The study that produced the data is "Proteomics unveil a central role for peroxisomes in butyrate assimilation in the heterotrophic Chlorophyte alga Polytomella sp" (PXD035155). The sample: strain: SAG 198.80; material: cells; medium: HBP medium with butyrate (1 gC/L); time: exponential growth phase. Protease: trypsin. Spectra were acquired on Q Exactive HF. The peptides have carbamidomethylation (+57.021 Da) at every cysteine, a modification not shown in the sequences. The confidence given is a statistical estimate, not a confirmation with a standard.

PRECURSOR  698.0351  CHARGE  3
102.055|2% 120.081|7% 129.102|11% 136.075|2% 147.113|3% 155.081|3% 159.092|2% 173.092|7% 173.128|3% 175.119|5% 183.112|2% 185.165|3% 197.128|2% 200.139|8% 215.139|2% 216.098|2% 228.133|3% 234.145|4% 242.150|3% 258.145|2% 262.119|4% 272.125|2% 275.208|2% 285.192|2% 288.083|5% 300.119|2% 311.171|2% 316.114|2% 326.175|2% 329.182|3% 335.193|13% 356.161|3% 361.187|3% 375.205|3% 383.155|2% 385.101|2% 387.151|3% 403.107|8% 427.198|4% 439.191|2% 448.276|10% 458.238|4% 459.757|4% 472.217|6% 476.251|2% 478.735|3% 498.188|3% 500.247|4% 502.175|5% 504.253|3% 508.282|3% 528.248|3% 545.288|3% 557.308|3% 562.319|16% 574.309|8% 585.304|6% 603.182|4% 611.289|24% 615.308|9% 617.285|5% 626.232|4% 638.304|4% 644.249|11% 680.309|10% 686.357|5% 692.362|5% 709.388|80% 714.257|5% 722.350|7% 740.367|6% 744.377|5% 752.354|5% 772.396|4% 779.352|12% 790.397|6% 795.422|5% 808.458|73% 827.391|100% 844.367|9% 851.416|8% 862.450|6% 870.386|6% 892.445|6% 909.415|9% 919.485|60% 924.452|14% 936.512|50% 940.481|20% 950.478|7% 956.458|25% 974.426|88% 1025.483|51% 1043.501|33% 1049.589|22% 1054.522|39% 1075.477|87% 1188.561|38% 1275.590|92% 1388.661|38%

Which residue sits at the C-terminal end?
Lysine, written K.

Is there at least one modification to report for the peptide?
No modifications to list.

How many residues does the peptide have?
The peptide has 19 residues.

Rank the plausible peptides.
AKLPDSTNESLQVFNLTSK, 0.99

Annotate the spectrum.
147.113 = y1 | 234.145 = y2 | 335.193 = y3 | 448.276 = y4 | 562.319 = y5 | 709.388 = y6 | 808.458 = y7 | 936.512 = y8 | 1049.589 = y9 | 200.139 = b2 | 956.458 = b9 | 478.735 = b9++ | 1043.501 = b10 | 692.362 = b13++ | 129.102 = y1-H2O | 159.092 = y3-H2O++ | 545.288 = y5-NH3 | 919.485 = y8-NH3 | 459.757 = y8-H2O++ | 183.112 = b2-NH3 | 197.128 = b4-NH3++ | 508.282 = b5-NH3 | 1025.483 = b10-H2O | 300.119 = int PDS | 311.171 = int SLQ-H2O | 329.182 = int SLQ | 361.187 = int VFN | 375.205 = int QVF | 476.251 = int FNLT | 644.249 = int PDSTNE | 102.055 = immonium E | 120.081 = immonium F

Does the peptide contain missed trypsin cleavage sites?
Yes, 1: after K2.

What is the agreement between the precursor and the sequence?
The theoretical value, m/z 698.0355, yields a relative error of -0.6 ppm.